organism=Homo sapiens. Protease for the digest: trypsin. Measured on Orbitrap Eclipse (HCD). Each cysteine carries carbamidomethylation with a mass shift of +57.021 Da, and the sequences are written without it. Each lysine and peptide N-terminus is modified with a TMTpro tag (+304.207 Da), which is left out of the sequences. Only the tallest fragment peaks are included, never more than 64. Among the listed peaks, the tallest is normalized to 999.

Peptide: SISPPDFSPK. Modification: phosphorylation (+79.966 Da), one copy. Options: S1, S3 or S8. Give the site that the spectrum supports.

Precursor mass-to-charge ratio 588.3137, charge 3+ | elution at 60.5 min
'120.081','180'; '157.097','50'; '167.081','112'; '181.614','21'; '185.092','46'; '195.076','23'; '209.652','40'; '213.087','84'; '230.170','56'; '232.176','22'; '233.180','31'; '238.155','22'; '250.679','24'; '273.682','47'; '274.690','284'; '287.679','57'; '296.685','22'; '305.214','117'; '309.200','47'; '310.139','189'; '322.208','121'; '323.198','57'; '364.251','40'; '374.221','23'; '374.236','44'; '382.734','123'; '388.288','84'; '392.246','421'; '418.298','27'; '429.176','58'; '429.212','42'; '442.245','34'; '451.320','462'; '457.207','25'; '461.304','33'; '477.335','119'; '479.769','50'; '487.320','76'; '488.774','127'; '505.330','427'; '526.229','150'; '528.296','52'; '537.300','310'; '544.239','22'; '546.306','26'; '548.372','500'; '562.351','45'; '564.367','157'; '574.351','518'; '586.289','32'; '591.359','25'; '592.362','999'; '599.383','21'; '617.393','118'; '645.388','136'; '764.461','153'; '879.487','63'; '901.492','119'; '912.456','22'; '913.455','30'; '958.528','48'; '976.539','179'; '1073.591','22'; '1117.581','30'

y7(2+) at 586.289, b3 at 592.362 and b6 at 901.492 will fit S8 but will not fit S3. Putting the modification on S8 matches b1 at 392.246, b2 at 505.330 and b3 at 592.362; putting it on S1 does not. The modified site is S8, giving SISPPDFS[+79.9663]PK.

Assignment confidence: 99%
Peak annotations: y1 = 451.32, y2 = 548.37, y2(2+) = 274.69, y7(2+) = 586.29, b1 = 392.25, b2 = 505.33, b3 = 592.36, b6 = 901.49, y3-H3PO4 = 617.39, y3-H3PO4(2+) = 309.20, y4-H3PO4 = 764.46, y4-H3PO4(2+) = 382.73, y5-H3PO4 = 879.49, y6-H3PO4 = 976.54, y6-H3PO4(2+) = 488.77, y7-H3PO4 = 1073.59, y7-H3PO4(2+) = 537.30, b2-H2O = 487.32, b3-H2O = 574.35, b8-H3PO4 = 1117.58, a1 = 364.25, a2 = 477.34, a3 = 564.37, int. SP-CO = 157.10, int. SP-H2O = 167.08, int. SP = 185.09, int. PD = 213.09, int. PPD = 310.14, int. PPDF = 457.21, imm(F) = 120.08, tag ion = 305.21